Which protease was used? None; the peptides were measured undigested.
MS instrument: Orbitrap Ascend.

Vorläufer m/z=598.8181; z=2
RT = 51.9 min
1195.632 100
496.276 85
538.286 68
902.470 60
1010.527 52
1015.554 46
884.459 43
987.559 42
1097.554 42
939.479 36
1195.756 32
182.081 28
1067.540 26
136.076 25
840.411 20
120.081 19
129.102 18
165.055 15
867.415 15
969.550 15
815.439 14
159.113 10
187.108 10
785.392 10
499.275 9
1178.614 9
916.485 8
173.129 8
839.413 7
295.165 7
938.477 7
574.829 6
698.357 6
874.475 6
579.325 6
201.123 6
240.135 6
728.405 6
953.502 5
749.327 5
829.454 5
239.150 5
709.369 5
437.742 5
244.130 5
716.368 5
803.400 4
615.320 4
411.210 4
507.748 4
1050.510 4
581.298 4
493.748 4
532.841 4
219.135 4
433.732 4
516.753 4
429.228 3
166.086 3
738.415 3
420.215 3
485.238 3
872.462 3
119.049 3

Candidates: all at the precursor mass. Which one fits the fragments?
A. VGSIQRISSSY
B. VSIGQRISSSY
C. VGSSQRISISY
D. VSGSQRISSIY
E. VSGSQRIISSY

Answer D: VSGSQRISSIY.

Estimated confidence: very high
Matched peaks: {"imm(Y)": 136.076, "a2": 159.113, "y1": 182.081, "b2": 187.108, "b3": 244.130, "y2": 295.165, "b10-H2O²⁺": 499.275, "b6": 615.320, "b7": 728.405, "y6": 738.415, "b8": 815.439, "a9": 874.475, "b9-H2O": 884.459, "b9": 902.470, "y8": 953.502, "a10": 987.559, "y9": 1010.527, "b10": 1015.554, "y10": 1097.554}